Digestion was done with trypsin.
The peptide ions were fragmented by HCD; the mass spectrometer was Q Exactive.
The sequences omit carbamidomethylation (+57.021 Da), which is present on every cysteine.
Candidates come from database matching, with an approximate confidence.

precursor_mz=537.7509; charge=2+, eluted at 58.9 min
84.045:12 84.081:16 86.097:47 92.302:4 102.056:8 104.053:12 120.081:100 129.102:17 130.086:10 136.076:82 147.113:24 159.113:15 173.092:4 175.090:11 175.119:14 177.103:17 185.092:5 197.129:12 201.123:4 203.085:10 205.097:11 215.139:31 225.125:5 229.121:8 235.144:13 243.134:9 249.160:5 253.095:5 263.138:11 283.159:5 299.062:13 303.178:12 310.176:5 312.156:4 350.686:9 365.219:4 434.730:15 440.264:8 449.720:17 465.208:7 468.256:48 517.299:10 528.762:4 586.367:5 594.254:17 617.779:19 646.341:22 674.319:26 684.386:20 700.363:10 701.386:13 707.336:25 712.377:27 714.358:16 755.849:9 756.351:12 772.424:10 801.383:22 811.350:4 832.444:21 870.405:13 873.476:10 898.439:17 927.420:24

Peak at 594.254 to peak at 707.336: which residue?
The spacing of 113.082 matches leucine or isoleucine (L/I), whose residue mass is 113.084.

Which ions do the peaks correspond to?
147.113 -> y1, 465.208 -> y4, 594.254 -> y5, 707.336 -> y6, 870.405 -> y7, 927.420 -> y8, 205.097 -> b2, 129.102 -> y1-H2O, 130.086 -> y1-NH3, 201.123 -> y2-NH3, 177.103 -> a2, 84.045 -> imm. E-H2O, 84.081 -> imm. K-NH3, 86.097 -> imm. L/I, 102.056 -> imm. E, 120.081 -> imm. F, 136.076 -> imm. Y

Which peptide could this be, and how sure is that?
FGYLECSAK
Confidence: secure

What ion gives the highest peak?
Peak m/z 120.081 -> imm. F: the immonium ion of phenylalanine.

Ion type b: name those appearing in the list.
b2.

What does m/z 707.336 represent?
You are looking at y6 at m/z 707.336, which corresponds to the last 6 residues (LECSAK), charge 1+.